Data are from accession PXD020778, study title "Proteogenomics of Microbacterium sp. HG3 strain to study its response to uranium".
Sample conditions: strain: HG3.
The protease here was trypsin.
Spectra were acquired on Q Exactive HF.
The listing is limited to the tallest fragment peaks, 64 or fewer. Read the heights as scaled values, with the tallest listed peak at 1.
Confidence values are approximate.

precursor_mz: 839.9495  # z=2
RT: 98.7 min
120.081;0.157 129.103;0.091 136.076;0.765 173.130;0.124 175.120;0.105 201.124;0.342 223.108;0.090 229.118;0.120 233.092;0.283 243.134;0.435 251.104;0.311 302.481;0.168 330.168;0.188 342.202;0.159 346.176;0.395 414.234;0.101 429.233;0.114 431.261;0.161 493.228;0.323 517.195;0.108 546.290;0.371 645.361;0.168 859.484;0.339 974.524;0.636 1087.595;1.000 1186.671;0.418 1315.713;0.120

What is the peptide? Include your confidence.
YSLEVLDTLVDQGVK - almost certain

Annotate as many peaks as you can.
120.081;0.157[unassigned] 129.103;0.091[y1-18] 136.076;0.765[Y immonium] 173.130;0.124[internal SL-28] 175.120;0.105[unassigned] 201.124;0.342[internal SL] 223.108;0.090[a2] 229.118;0.120[internal EV] 233.092;0.283[b2-18] 243.134;0.435[internal LE] 251.104;0.311[b2] 302.481;0.168[unassigned] 330.168;0.188[internal SLE] 342.202;0.159[internal LEV] 346.176;0.395[b3-18] 414.234;0.101[y4-17] 429.233;0.114[internal SLEV] 431.261;0.161[y4] 493.228;0.323[b4] 517.195;0.108[unassigned] 546.290;0.371[y5] 645.361;0.168[y6] 859.484;0.339[y8] 974.524;0.636[y9] 1087.595;1.000[y10] 1186.671;0.418[y11] 1315.713;0.120[y12]

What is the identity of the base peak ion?
Peak at m/z 1087.595, assigned y10: the last 10 residues (LDTLVDQGVK), charge 1+.

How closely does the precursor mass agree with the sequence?
Theory gives m/z 839.9485; the error is then +1.1 ppm.